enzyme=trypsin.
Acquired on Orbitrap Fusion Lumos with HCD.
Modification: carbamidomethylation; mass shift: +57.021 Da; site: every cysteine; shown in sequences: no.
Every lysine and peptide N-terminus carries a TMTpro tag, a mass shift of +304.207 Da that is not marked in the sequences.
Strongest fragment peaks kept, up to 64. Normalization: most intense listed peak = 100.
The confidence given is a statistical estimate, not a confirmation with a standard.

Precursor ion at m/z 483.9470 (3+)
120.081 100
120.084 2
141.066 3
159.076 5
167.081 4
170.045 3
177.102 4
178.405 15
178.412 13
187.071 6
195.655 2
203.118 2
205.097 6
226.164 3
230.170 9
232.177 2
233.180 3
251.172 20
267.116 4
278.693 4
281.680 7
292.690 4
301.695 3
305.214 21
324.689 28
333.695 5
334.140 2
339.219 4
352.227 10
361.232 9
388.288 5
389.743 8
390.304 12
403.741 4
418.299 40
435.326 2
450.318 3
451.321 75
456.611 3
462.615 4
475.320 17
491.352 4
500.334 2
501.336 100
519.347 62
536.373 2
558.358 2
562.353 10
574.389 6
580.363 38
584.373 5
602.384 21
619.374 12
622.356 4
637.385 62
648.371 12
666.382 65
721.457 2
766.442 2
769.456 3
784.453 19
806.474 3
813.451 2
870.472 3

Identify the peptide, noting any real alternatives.
LTM(ox)FGEK - near certain

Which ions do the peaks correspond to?
120.081 -> Imm-F, 501.336 -> b_2-H2O, 451.321 -> y_1, 666.382 -> b_3, 637.385 -> y_3, 519.347 -> b_2, 418.299 -> b_1, 580.363 -> y_2, 602.384 -> b_3-CH4SO, 305.214 -> tag ion, 784.453 -> y_4, 648.371 -> b_3-H2O, 619.374 -> y_3-H2O, 390.304 -> a_1, 562.353 -> y_2-H2O, 281.680 -> y_2-H2O^2, 205.097 -> internal FG, 187.071 -> internal GE, 159.076 -> internal GE-CO, 462.615 -> precursor-CH4SO^3, 491.352 -> a_2, 177.102 -> internal FG-CO, 226.164 -> y_1^2, 806.474 -> b_5-CH4SO, 870.472 -> b_5, 766.442 -> y_4-H2O, 813.451 -> b_4, 334.140 -> internal FGE